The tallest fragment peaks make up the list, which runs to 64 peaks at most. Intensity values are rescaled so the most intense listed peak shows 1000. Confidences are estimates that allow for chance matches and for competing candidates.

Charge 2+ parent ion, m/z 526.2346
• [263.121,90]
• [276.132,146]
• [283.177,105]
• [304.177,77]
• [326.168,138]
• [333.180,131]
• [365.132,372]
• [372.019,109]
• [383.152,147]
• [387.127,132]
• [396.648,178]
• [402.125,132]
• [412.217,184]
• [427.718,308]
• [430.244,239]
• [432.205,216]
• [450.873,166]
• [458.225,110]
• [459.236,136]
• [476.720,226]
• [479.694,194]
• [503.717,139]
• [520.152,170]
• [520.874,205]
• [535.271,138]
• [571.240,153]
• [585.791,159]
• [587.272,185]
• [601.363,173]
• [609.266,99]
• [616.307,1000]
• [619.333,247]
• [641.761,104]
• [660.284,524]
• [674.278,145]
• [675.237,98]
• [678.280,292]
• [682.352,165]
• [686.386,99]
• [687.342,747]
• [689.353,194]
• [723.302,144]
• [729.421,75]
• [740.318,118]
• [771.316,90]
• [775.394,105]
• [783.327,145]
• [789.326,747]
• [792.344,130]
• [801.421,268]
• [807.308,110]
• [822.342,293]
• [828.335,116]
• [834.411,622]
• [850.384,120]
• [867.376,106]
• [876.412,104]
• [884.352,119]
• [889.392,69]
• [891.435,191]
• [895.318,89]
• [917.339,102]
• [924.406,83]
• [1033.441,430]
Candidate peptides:
1. C[+57.0215]GFAGETGPR - confident, 99%
Chemical formula: C43H66N14O15S; Monoisotopic mass: 1050.4553 Da; Explained intensity: 24%; Backbone bonds with an ion: 5 of 9; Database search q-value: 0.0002; Source protein: Actin-related protein 10 (ACTR10, Q9NZ32); Species: Homo sapiens; Measured neutral mass: 1050.455 Da; Residues the ladder does not order: G5-E6, T7-R10
Fragment assignments:
• [263.121,90] <none>
• [276.132,146] <none>
• [283.177,105] <none>
• [304.177,77] <none>
• [326.168,138] <none>
• [333.180,131] <none>
• [365.132,372] <b3>
• [372.019,109] <none>
• [383.152,147] <none>
• [387.127,132] <none>
• [396.648,178] <none>
• [402.125,132] <none>
• [412.217,184] <none>
• [427.718,308] <none>
• [430.244,239] <y4>
• [432.205,216] <none>
• [450.873,166] <none>
• [458.225,110] <none>
• [459.236,136] <none>
• [476.720,226] <none>
• [479.694,194] <none>
• [503.717,139] <none>
• [520.152,170] <none>
• [520.874,205] <none>
• [535.271,138] <none>
• [571.240,153] <none>
• [585.791,159] <none>
• [587.272,185] <none>
• [601.363,173] <none>
• [609.266,99] <none>
• [616.307,1000] <y6>
• [619.333,247] <none>
• [641.761,104] <none>
• [660.284,524] <none>
• [674.278,145] <none>
• [675.237,98] <none>
• [678.280,292] <none>
• [682.352,165] <none>
• [686.386,99] <none>
• [687.342,747] <y7>
• [689.353,194] <none>
• [723.302,144] <none>
• [729.421,75] <none>
• [740.318,118] <none>
• [771.316,90] <none>
• [775.394,105] <none>
• [783.327,145] <none>
• [789.326,747] <none>
• [792.344,130] <none>
• [801.421,268] <none>
• [807.308,110] <none>
• [822.342,293] <none>
• [828.335,116] <none>
• [834.411,622] <y8>
• [850.384,120] <none>
• [867.376,106] <none>
• [876.412,104] <none>
• [884.352,119] <none>
• [889.392,69] <none>
• [891.435,191] <y9>
• [895.318,89] <none>
• [917.339,102] <none>
• [924.406,83] <none>
• [1033.441,430] <none>

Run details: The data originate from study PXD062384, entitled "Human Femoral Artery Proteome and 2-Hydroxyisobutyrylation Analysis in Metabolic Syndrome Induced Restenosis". The sample originates from Homo sapiens. The digestion used trypsin. Spectra from timsTOF Pro. Processing: isotope clusters collapsed and converted to charge 1; other peaks left as measured.